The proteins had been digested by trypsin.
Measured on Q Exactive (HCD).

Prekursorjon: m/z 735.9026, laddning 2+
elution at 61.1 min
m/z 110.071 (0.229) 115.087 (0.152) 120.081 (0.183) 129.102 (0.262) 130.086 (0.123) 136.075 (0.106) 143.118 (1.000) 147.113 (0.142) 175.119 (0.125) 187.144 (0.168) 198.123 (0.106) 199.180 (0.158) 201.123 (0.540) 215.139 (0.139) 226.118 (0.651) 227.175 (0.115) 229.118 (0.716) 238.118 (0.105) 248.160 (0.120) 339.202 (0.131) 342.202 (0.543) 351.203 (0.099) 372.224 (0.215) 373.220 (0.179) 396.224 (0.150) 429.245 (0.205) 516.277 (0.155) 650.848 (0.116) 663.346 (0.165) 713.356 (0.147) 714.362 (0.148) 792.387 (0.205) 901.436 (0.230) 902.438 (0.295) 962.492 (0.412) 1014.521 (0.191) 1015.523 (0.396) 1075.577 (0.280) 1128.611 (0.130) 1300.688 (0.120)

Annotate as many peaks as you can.
120.08 imm F; 129.10 y1-H2O; 130.09 y1-NH3; 143.12 a1; 147.11 y1; 198.12 int PQ-CO; 201.12 y2-NH3; 226.12 int PQ; 339.20 int PQL; 372.22 y4; 396.22 b3; 429.25 y5; 516.28 y6; 650.85 y13^2+; 663.35 y7; 792.39 y8; 962.49 y10; 1075.58 y11; 1300.69 y13

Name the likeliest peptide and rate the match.
(cam)-LPQLGIEFSGPGAK
How sure: 90%
Close rivals: none

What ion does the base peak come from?
m/z 143.118, ion a1, the first residue (L), charge 1+, minus CO.

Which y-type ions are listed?
y1, y4, y5, y6, y7, y8, y10, y11 and y13.